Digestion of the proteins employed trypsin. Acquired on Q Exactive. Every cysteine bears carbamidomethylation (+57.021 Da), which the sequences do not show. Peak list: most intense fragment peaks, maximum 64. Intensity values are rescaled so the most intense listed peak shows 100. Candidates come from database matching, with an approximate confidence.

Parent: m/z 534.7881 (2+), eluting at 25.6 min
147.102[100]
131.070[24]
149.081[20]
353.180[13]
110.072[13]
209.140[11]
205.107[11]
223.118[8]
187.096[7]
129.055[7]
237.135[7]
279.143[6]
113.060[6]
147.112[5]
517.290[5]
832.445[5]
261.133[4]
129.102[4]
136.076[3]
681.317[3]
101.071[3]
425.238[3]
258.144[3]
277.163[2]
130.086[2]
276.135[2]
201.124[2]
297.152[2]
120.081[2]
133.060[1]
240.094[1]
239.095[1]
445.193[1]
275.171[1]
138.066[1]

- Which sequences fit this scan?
  HVSLEDIQK
Probability: 99%
Runners-up: n/a

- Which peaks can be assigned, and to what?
  - y1, 147.112
- y2, 275.171
- y7, 832.445
- b2, 237.135
- b6, 681.317
- y1-H2O, 129.102
- y1-NH3, 130.086
- y2-NH3, 258.144
- a2, 209.140
- imm Q, 101.071
- imm H, 110.072

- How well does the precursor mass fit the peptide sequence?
  By calculation the m/z is 534.7878, which means an error of +0.5 ppm.